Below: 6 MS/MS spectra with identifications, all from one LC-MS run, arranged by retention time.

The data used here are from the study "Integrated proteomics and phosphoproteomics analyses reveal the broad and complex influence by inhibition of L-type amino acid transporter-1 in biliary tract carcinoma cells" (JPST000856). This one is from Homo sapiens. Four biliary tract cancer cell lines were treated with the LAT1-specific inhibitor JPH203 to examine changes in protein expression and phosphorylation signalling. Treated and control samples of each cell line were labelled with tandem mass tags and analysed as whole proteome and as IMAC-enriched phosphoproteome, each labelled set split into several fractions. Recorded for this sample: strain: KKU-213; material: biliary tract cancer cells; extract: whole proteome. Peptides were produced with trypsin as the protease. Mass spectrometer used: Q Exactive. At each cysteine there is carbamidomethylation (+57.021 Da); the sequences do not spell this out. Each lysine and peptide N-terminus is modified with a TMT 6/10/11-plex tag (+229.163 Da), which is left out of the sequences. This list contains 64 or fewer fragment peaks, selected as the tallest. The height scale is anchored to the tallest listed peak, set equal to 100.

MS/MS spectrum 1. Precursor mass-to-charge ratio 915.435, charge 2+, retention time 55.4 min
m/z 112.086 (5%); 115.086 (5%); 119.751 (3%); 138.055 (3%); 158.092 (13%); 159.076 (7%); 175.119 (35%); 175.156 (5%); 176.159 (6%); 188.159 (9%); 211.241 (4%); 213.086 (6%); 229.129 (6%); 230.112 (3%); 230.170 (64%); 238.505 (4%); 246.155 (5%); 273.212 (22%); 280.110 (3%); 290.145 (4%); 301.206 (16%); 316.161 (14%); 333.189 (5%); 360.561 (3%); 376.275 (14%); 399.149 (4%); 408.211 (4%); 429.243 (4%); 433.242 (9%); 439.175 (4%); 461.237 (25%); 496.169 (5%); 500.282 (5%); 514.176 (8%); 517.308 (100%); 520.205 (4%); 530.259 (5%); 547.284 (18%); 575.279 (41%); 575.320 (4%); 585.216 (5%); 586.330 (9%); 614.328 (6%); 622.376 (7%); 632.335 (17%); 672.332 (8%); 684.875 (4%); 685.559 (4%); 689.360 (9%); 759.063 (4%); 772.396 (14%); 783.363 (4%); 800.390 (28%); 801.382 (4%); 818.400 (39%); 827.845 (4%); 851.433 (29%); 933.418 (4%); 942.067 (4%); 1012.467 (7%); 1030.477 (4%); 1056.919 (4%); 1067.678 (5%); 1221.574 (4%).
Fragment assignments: [(175.12, "y1 +R"), (246.16, "y2 +A"), (333.19, "y3 +S"), (517.31, "y5 +AI"), (632.34, "y6 +N[Deamidated]"), (818.40, "y8 +GE"), (933.42, "y9 +N[Deamidated]"), (1030.48, "y10 +P"), (301.21, "b1 +A"), (461.24, "b2 +C"), (575.28, "b3 +N"), (672.33, "b4 +P"), (800.39, "b5 +Q"), (1012.47, "b7 +PN[Deamidated]"), (158.09, "y1-NH3"), (229.13, "y2-NH3"), (316.16, "y3-NH3"), (429.24, "y4-NH3"), (500.28, "y5-NH3"), (614.33, "y6-H2O"), (783.36, "b5-NH3"), (273.21, "a1"), (433.24, "a2"), (547.28, "a3"), (772.40, "a5"), (159.08, "internal-SA"), (213.09, "internal-PN[Deamidated]"), (399.15, "internal-PN[Deamidated]GE"), (514.18, "internal-PN[Deamidated]GEN[Deamidated]"), (585.22, "internal-PN[Deamidated]GEN[Deamidated]A"), (112.09, "imm. R-NH3"), (230.17, "cleaved tag")]
Top candidate: ACNPQPN[Deamidated]GEN[Deamidated]AISAR
Match probability: 0.99
Competing matches: -
Mods: deamidation on N7 and deamidation on N10; Calculated monoisotopic mass: 1828.8577 Da; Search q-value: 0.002; Neutral mass: 1828.855 Da

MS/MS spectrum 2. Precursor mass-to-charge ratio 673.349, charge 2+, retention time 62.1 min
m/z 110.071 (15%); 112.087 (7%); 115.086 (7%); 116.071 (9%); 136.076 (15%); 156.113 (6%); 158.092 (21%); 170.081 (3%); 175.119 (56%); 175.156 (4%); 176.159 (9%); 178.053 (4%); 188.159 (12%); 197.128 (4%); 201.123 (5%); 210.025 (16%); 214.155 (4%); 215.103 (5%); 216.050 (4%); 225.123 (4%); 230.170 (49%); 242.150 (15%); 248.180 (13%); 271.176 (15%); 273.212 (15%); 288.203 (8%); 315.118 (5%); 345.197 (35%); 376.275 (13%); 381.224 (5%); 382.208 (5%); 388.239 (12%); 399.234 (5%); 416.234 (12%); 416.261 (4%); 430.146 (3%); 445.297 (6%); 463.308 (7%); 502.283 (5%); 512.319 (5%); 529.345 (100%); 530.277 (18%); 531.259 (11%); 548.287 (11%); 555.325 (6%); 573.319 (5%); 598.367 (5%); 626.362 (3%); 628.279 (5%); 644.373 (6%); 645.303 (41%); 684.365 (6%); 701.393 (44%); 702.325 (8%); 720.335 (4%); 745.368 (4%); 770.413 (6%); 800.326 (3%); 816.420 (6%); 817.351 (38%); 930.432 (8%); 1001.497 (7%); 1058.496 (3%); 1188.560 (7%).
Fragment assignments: [(175.12, "y1 +R"), (288.20, "y2 +L"), (416.26, "y3 +Q"), (529.35, "y4 +L"), (644.37, "y5 +N[Deamidated]"), (701.39, "y6 +G"), (816.42, "y7 +N[Deamidated]"), (1001.50, "y9 +AN"), (345.20, "b1 +D"), (416.23, "b2 +A"), (530.28, "b3 +N"), (645.30, "b4 +N[Deamidated]"), (702.33, "b5 +G"), (817.35, "b6 +N[Deamidated]"), (930.43, "b7 +L"), (1058.50, "b8 +Q"), (158.09, "y1-NH3"), (271.18, "y2-NH3"), (399.23, "y3-NH3"), (512.32, "y4-NH3"), (684.37, "y6-NH3"), (628.28, "b4-NH3"), (800.33, "b6-NH3"), (388.24, "a2"), (502.28, "a3"), (214.16, "internal-LQ-CO"), (242.15, "internal-LQ"), (112.09, "imm. R-NH3"), (230.17, "cleaved tag")]
Top candidate: DANN[Deamidated]GN[Deamidated]LQLR
Match probability: 0.99
Competing matches: -
Mods: deamidation on N4 and deamidation on N6; Calculated monoisotopic mass: 1344.6836 Da; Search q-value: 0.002; Neutral mass: 1344.683 Da

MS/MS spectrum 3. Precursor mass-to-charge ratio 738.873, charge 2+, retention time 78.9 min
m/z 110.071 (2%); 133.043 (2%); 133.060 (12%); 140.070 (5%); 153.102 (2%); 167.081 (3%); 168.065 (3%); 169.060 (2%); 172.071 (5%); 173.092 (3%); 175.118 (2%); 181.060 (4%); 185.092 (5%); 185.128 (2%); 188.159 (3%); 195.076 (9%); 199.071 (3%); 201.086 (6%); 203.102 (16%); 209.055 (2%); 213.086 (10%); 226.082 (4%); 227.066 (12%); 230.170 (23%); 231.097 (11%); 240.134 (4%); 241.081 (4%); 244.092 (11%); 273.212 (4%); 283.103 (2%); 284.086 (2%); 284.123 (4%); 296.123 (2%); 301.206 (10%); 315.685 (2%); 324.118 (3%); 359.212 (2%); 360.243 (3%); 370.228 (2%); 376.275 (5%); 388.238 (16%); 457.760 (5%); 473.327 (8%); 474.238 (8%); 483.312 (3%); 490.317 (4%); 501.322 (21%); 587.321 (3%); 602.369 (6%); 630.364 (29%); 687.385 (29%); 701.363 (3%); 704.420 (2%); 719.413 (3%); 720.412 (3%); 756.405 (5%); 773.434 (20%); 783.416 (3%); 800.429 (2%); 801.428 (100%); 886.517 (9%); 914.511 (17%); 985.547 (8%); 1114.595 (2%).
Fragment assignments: [(133.06, "y1 +N"), (301.21, "b1 +A"), (388.24, "b2 +S"), (501.32, "b3 +L"), (630.36, "b4 +E"), (687.39, "b5 +G"), (801.43, "b6 +N"), (914.51, "b7 +L"), (985.55, "b8 +A"), (1114.60, "b9 +E"), (244.09, "y2-H2O"), (370.23, "b2-H2O"), (483.31, "b3-H2O"), (783.42, "b6-H2O"), (273.21, "a1"), (360.24, "a2"), (473.33, "a3"), (602.37, "a4"), (773.43, "a6"), (886.52, "a7"), (172.07, "internal-GN"), (173.09, "internal-AE-CO"), (185.13, "internal-LA"), (201.09, "internal-AE"), (203.10, "internal-ET-CO"), (213.09, "internal-ET-H2O"), (231.10, "internal-ET"), (230.17, "cleaved tag")]
Top candidate: ASLEGNLAETEN
Match probability: 0.99
Competing matches: -
Mods: only the fixed ones; Calculated monoisotopic mass: 1475.7307 Da; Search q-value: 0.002; Neutral mass: 1475.731 Da; Cleavage: one end was not made by the enzyme

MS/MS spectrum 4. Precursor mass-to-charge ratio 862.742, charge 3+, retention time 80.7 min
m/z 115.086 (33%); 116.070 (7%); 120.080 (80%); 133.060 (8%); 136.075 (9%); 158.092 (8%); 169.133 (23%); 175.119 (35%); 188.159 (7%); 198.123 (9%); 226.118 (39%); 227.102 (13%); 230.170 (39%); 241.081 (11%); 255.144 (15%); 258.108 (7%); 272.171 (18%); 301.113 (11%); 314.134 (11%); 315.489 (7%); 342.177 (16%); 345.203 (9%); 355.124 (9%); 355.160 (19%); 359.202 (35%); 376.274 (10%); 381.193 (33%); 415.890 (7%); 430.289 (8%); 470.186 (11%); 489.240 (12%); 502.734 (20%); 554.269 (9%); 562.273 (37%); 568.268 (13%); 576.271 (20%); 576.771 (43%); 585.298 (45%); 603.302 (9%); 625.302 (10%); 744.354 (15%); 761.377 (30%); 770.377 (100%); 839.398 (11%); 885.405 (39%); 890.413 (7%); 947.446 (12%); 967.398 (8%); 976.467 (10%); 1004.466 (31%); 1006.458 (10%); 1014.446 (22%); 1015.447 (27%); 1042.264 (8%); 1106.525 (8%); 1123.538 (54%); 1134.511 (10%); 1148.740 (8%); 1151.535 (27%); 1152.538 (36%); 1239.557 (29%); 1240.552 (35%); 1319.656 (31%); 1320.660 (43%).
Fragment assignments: [(175.12, "y1 +R"), (272.17, "y2 +P"), (359.20, "y3 +S"), (585.30, "y5 +PE"), (770.38, "y7 +GQ"), (885.41, "y8 +N[Deamidated]"), (1014.45, "y9 +E"), (1239.56, "y11 +PQ"), (761.38, "b4"), (381.19, "b4^2+"), (890.41, "b5 +E"), (947.45, "b6 +G"), (1004.47, "b7 +G"), (502.73, "b7^2+"), (1151.54, "b8 +F"), (576.27, "b8^2+"), (158.09, "y1-NH3"), (255.14, "y2-NH3"), (342.18, "y3-NH3"), (568.27, "y5-NH3"), (744.35, "b4-NH3"), (1134.51, "b8-NH3"), (976.47, "a7"), (1123.54, "a8"), (198.12, "internal-PQ-CO"), (226.12, "internal-PQ"), (227.10, "internal-PE"), (258.11, "internal-QE"), (301.11, "internal-N[Deamidated]GQ"), (314.13, "internal-PES"), (355.16, "internal-PQE"), (470.19, "internal-PQEN[Deamidated]"), (120.08, "imm. F"), (230.17, "cleaved tag"), (1015.45, "y9 iso1"), (1152.54, "b8 iso1"), (1240.55, "y11 iso1")]
Top candidate: RMEDEGGFPVPQEN[Deamidated]GQPESPR
Match probability: 0.99
Competing matches: -
Mods: deamidation on N14; Calculated monoisotopic mass: 2585.2019 Da; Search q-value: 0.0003; Neutral mass: 2585.204 Da

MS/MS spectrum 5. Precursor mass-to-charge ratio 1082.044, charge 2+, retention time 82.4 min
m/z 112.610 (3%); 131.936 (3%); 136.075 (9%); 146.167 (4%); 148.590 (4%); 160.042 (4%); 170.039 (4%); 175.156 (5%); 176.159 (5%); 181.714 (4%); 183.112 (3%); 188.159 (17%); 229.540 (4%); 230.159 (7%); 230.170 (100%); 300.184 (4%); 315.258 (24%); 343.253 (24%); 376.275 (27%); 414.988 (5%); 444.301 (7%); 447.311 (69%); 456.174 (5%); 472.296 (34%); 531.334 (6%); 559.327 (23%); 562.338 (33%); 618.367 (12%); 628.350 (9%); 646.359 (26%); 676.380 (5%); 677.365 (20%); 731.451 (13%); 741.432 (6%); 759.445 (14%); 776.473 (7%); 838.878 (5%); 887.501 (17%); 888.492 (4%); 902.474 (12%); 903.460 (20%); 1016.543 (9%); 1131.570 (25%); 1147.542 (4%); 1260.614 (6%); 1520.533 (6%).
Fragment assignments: [(376.28, "y1 +K"), (447.31, "y2 +A"), (562.34, "y3 +D"), (677.37, "y4 +N[Deamidated]"), (903.46, "y6 +PE"), (343.25, "b1 +I"), (472.30, "b2 +E"), (559.33, "b3 +S"), (646.36, "b4 +S"), (759.45, "b5 +L"), (887.50, "b6 +Q"), (1016.54, "b7 +E"), (1131.57, "b8 +D"), (1260.61, "b9 +E"), (628.35, "b4-H2O"), (741.43, "b5-H2O"), (315.26, "a1"), (444.30, "a2"), (531.33, "a3"), (618.37, "a4"), (731.45, "a5"), (230.17, "cleaved tag")]
Top candidate: IESSLQEDEPEN[Deamidated]DAK
Match probability: 0.90
Competing matches: IESSLQEDEPENDAK isolated at M+1 (confidence 0.05)
Mods: deamidation on N12; Calculated monoisotopic mass: 2162.0632 Da; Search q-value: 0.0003; Neutral mass: 2162.073 Da

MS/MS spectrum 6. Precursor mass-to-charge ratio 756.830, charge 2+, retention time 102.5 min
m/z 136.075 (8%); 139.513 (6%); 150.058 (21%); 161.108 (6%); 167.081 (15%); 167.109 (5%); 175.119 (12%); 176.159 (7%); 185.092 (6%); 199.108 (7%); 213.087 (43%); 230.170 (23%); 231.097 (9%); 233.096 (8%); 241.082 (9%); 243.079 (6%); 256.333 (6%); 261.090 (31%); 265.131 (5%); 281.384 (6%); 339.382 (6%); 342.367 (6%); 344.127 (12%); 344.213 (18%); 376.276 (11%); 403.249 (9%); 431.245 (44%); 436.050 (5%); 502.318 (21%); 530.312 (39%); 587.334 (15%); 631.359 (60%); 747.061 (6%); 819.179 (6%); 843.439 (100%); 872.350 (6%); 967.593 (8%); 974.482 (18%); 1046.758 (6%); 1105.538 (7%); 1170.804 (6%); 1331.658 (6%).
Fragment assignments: [(150.06, "y1 +M"), (344.21, "b1 +N"), (431.25, "b2 +S"), (530.31, "b3 +V"), (631.36, "b4 +T"), (843.44, "b6 +PD"), (974.48, "b7 +M"), (261.09, "y2-H2O"), (403.25, "a2"), (502.32, "a3"), (185.09, "internal-PD-CO"), (199.11, "internal-TP"), (213.09, "internal-PD"), (344.13, "internal-PDM"), (230.17, "cleaved tag")]
Top candidate: NSVTPDMMEEM
Match probability: 0.99
Competing matches: -
Mods: only the fixed ones; Calculated monoisotopic mass: 1511.6509 Da; Neutral mass: 1511.645 Da; Cleavage: one end was not made by the enzyme